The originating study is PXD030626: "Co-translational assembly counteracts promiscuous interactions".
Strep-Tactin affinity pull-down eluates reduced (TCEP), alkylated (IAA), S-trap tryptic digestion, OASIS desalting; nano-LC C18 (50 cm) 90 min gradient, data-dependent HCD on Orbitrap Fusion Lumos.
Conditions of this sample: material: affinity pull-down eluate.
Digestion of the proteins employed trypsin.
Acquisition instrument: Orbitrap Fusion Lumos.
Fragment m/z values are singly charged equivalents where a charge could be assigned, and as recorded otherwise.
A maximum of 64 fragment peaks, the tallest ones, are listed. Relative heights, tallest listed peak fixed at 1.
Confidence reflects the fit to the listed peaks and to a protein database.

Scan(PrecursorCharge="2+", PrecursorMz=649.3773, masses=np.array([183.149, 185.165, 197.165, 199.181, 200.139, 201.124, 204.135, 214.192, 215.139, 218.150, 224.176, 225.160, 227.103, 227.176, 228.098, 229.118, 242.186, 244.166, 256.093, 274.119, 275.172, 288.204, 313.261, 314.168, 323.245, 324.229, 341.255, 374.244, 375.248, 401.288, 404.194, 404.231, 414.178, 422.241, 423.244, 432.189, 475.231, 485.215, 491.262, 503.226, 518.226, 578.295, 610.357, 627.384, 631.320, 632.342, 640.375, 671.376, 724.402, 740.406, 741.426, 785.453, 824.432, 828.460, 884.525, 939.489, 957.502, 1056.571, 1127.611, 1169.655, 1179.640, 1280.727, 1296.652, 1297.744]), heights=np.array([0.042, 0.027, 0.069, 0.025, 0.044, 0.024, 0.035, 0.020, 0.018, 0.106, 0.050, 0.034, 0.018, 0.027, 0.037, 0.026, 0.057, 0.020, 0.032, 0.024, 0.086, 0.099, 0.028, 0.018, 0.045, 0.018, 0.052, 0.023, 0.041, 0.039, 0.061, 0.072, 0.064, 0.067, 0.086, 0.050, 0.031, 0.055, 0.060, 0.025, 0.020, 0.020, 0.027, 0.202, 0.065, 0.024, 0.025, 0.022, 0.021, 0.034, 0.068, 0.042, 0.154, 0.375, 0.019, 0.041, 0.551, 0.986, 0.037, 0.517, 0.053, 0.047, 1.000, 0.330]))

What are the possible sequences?
- KLVESNPELLR 99%

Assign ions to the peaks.
ion	m/z
y(9)	1056.571
y(8)	957.502
y(10)	1169.655
y(7)	828.460
precursor	1297.744
y(5)	627.384
y(2)	288.204
y(6)	741.426
b(2)	242.186
b(3)	341.255
b(2)-H2O	224.176
b(3)-H2O	323.245
y(8)-H2O	939.489
y(3)	401.288
b(2)-NH3	225.160
a(3)	313.261
internal LL	227.176
y(5)-NH3	610.357
internal VE	229.118
internal LL-CO	199.181
precursor-H2O²⁺	640.375
internal VE-CO	201.124
b(6)	671.376
y(6)-NH3	724.402
a(2)	214.192
internal PE	227.103
b(3)-NH3	324.229